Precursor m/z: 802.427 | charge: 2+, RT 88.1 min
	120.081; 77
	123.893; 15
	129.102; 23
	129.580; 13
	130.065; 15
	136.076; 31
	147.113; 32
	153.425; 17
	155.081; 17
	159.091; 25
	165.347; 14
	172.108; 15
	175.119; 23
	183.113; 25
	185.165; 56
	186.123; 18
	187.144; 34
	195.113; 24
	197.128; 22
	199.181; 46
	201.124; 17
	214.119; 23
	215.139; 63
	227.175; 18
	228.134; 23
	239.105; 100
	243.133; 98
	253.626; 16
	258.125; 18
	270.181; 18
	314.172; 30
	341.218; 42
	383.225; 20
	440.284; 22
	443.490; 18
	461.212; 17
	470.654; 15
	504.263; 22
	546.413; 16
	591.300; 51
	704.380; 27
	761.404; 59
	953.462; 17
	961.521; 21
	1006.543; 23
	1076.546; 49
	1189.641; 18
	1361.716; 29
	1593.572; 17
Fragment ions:
m/z 147.11: y1 +K
m/z 504.26: y4 +DEL
m/z 591.30: y5 +S
m/z 704.38: y6 +I
m/z 761.40: y7 +G
m/z 961.52: y9 +SL
m/z 1076.55: y10 +D
m/z 1189.64: y11 +L
m/z 1361.72: y13 +AT
m/z 243.13: b2 +IE
m/z 314.17: b3 +A
m/z 129.10: y1-18
m/z 215.14: a2
Suggested sequence: IEATLDSLGISDELK - 99%
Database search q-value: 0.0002; Taxon: Homo sapiens; Precursor neutral mass: 1602.839 Da

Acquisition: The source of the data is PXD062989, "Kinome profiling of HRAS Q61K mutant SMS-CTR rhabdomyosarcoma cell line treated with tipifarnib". Origin (species): Homo sapiens. Sample details: strain: SMS-CTR; material: rhabdomyosarcoma cell line; genotype: HRAS Q61K mutant; extract: multiplexed kinase inhibitor bead enrichment. The proteins underwent trypsin digestion. Acquisition: HCD on Q Exactive HF.